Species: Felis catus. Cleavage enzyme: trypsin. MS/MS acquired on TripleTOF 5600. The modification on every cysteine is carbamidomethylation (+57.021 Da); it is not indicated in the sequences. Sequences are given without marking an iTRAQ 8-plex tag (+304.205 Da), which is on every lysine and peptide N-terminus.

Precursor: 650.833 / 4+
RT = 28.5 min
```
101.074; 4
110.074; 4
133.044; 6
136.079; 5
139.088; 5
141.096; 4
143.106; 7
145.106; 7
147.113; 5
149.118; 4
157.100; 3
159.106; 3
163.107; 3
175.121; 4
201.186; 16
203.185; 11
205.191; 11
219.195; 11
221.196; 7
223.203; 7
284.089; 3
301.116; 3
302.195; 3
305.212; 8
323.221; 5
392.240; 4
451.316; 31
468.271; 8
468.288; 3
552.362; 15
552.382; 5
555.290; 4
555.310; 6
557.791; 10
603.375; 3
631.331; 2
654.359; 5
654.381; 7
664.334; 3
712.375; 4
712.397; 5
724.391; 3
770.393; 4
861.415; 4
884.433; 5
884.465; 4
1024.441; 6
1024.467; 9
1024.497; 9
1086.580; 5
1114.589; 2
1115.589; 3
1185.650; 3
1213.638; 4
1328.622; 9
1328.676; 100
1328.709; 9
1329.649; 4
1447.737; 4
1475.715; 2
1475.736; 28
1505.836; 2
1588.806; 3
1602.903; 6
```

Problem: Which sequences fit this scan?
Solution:
1. YYRPTEVDFLQGDCTK, 99%

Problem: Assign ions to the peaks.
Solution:
305.212 intact tag
451.316 y1
468.271 b1
552.362 y2
557.791 b6++
631.331 b2
712.397 y3
770.393 b3-NH3
884.433 y5
1086.580 a6
1114.589 b6
1115.589 b6 M+1
1185.650 a7
1213.638 b7
1328.676 b8
1447.737 a9
1475.736 b9
1588.806 b10